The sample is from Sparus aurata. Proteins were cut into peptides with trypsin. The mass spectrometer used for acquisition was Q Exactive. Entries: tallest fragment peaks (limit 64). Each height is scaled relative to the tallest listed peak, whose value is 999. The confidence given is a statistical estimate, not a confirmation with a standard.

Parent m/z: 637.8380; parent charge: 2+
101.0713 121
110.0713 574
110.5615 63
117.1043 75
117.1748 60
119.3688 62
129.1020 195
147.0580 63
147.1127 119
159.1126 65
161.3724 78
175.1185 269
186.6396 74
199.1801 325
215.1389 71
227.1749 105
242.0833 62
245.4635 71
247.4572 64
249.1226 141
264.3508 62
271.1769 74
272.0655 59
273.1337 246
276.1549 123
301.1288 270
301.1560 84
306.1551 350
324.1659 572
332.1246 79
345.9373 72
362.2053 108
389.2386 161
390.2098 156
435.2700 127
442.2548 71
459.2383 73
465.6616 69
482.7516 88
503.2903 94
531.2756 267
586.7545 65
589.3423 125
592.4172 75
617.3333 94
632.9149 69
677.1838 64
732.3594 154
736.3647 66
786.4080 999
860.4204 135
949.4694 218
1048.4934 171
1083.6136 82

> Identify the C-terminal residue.
Arginine, R.

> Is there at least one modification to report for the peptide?
Modifications to report: none.

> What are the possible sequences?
{"LLSTQDQVSQR": "99%"}

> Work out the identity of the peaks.
786.41,b7
199.18,a2
175.12,y1
1048.49,y9
390.21,y3
732.36,y6
860.42,y7
101.07,imm(Q)
227.17,b2
617.33,y5

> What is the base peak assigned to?
Assignment for m/z 786.4080: b7, i.e. the first 7 residues (LLSTQDQ), charge 1+.

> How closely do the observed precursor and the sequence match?
A theoretical m/z of 637.8386 puts the error at -0.9 ppm.

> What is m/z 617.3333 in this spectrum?
The ion y5 gives the peak at m/z 617.3333; it corresponds to the last 5 residues (QVSQR), charge 1+.